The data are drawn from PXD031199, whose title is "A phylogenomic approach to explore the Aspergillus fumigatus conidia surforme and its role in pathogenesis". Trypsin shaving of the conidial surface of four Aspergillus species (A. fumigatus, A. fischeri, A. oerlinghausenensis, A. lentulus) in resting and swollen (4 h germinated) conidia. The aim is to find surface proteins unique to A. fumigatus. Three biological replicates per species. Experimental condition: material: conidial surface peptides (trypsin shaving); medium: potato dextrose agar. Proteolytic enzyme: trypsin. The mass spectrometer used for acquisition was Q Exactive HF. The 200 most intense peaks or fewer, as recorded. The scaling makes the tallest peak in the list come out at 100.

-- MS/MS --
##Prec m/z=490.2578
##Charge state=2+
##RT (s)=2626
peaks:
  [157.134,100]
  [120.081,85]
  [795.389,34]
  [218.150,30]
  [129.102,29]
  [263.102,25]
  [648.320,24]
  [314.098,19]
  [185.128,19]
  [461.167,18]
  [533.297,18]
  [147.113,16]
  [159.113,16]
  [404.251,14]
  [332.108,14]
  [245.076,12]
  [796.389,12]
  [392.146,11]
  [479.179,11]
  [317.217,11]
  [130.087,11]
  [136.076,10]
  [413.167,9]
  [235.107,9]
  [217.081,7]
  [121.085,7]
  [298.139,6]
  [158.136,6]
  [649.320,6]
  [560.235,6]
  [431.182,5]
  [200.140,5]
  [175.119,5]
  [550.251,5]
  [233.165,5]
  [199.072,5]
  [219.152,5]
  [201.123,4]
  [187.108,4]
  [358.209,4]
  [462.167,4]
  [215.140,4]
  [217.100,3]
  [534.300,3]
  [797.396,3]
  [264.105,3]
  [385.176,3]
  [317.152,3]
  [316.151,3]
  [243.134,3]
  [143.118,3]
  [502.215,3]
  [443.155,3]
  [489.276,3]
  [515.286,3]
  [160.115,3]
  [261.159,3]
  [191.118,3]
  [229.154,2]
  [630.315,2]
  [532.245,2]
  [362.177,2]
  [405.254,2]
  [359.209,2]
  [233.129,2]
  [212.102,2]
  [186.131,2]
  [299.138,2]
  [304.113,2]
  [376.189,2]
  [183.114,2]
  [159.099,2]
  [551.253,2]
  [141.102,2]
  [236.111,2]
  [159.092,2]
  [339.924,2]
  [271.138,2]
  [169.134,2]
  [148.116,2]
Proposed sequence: ALFDESVAK 99%
Mods: none | Formula: C44H70N10O15 | Share of listed intensity explained: 82% | Backbone bonds with an ion: 7 of 8 | Precursor neutral mass: 978.501 Da
What each peak is: 147.113 -> y(1), 218.150 -> y(2), 317.217 -> y(3), 404.251 -> y(4), 533.297 -> y(5), 648.320 -> y(6), 795.389 -> y(7), 185.128 -> b(2), 129.102 -> y(1)-H2O, 130.087 -> y(1)-NH3, 200.140 -> y(2)-H2O, 201.123 -> y(2)-NH3, 515.286 -> y(5)-H2O, 630.315 -> y(6)-H2O, 316.151 -> y(6)-NH3^2, 157.134 -> a(2), 159.113 -> internal SV-CO, 187.108 -> internal SV, 199.072 -> internal ES-H2O, 217.081 -> internal ES, 233.165 -> internal LF-CO, 235.107 -> internal FD-CO, 245.076 -> internal DE, 261.159 -> internal LF, 263.102 -> internal FD, 314.098 -> internal DES-H2O, 332.108 -> internal DES, 376.189 -> internal LFD, 392.146 -> internal FDE, 479.179 -> internal FDES, 120.081 -> F immonium, 121.085 -> F immonium iso1, 148.116 -> y(1) iso1, 158.136 -> a(2) iso1, 160.115 -> internal SV-CO iso1, 186.131 -> b(2) iso1, 219.152 -> y(2) iso1, 236.111 -> internal FD-CO iso1, 264.105 -> internal FD iso1, 405.254 -> y(4) iso1, 534.300 -> y(5) iso1, 649.320 -> y(6) iso1, 796.389 -> y(7) iso1, 797.396 -> y(7) iso2